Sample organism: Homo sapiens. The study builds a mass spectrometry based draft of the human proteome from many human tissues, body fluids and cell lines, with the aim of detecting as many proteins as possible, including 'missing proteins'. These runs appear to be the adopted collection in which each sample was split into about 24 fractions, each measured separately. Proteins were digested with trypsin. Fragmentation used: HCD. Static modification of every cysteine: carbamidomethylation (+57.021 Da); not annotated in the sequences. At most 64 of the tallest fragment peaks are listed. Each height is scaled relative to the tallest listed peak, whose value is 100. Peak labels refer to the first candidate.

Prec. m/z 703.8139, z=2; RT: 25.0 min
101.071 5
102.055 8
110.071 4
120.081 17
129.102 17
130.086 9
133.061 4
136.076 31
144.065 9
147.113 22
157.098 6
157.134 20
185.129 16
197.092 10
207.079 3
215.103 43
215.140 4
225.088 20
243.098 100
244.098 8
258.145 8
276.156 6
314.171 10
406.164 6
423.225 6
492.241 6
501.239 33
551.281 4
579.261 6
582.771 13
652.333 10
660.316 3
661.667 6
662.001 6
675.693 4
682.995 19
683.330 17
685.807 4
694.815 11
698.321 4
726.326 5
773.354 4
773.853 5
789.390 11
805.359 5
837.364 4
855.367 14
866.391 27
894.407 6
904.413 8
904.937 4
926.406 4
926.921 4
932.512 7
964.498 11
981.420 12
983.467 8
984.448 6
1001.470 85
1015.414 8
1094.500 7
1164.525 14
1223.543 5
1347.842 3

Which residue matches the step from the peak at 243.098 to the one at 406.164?
Observed difference: 163.066. Matching residue: tyrosine (Y). Residue mass: 163.063.

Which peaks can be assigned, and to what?
- y1, 147.113
- y2, 276.156
- y3, 423.225
- y4, 551.281
- y5, 652.333
- y6, 789.390
- y7, 904.413
- y8, 1001.470
- y8^2, 501.239
- y9, 1164.525
- y9^2, 582.771
- b2, 243.098
- b3, 406.164
- y1-H2O, 129.102
- y1-NH3, 130.086
- y2-H2O, 258.145
- y8-H2O, 983.467
- y8-NH3, 984.448
- b2-H2O, 225.088
- a1, 144.065
- a2, 215.103
- prec-H2O^2, 694.815
- internal-PDHTQF, 726.326
- imm Q, 101.071
- imm E, 102.055
- imm H, 110.071
- imm F, 120.081
- imm Y, 136.076

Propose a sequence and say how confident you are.
[Acetyl]-EAYPDHTQFEK, 99%